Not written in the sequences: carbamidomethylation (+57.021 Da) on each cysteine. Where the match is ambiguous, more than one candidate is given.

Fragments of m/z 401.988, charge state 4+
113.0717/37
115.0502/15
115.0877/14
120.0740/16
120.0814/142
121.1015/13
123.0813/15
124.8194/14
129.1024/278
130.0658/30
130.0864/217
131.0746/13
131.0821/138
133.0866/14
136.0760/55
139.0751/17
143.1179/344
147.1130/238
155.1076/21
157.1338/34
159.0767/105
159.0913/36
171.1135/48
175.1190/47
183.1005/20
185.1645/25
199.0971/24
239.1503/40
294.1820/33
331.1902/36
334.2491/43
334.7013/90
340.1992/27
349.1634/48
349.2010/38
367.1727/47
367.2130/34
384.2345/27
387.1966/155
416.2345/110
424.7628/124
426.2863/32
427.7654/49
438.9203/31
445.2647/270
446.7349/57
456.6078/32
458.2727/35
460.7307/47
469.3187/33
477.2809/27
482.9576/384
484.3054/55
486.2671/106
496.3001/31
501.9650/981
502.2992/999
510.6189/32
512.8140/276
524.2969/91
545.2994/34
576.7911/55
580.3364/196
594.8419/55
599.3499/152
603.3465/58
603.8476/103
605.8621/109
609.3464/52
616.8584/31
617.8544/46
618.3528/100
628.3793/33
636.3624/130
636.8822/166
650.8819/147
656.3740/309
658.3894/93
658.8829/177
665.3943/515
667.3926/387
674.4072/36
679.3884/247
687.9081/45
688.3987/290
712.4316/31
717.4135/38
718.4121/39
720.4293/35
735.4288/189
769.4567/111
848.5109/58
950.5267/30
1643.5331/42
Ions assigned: 120.0814 [imm(F)], 129.1024 [y1-H2O], 130.0864 [y1-NH3], 131.0821 [a2], 147.1130 [y1], 159.0767 [b2], 159.0913 [imm(W)], 294.1820 [y2], 387.1966 [internal RTE], 424.7628 [y6++], 426.2863 [internal GLVR], 445.2647 [y10+++], 482.9576 [y11+++], 486.2671 [internal VRTE], 501.9650 [y12+++], 502.2992 [y12+++ 13C], 609.3464 [y9-NH3++], 617.8544 [y9++], 618.3528 [y4-H2O], 628.3793 [b6], 636.3624 [y4], 656.3740 [b11++], 658.3894 [y10-H2O++], 658.8829 [y10-NH3++], 667.3926 [y10++], 718.4121 [y5-NH3], 735.4288 [y5], 848.5109 [y6]
First choice: TGLVRTEIVRWFK
Est. probability: 99%
Modified residues: none
Chemical formula: C75H121N21O18
Matched intensity: 56%
Bonds covered: 10 of 12
Source protein: Zinc fingers and homeoboxes protein 2 (ZHX2, Q9Y6X8)
Neutral mass: 1603.923 Da
Order taken from the database: R5-T6, R10-W11

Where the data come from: The specimen is from Homo sapiens. The peptides result from digestion with trypsin. The peptide ions were fragmented by HCD.